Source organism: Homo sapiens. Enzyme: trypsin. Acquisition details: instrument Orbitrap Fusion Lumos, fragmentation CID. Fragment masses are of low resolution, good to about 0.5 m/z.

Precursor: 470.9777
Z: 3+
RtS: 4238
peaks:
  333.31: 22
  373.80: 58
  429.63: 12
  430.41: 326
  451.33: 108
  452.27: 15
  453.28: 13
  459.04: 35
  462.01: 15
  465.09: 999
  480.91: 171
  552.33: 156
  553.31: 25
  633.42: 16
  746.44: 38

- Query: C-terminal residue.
  Lysine [K].

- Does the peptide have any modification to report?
  Yes, record a TMTpro tag on the N-terminus and a TMTpro tag on K7.

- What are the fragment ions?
  451.33 (y1); 552.33 (y2); 333.31 (y3^2); 633.42 (b3); 746.44 (b4); 373.80 (b4^2); 430.41 (b5^2); 480.91 (b6^2); 465.09 (parent-18^3); 452.27 (y1 isotope); 553.31 (y2 isotope)

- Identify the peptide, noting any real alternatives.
  1. [+304.2071]-SLQLLTK[+304.2071], probability 95%

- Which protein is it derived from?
  E3 ubiquitin-protein ligase TRIM13 (TRIM13, O60858), residues 171 to 177 (not unique: other genes encoding it, 1).

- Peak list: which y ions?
  y1, y2 and y3.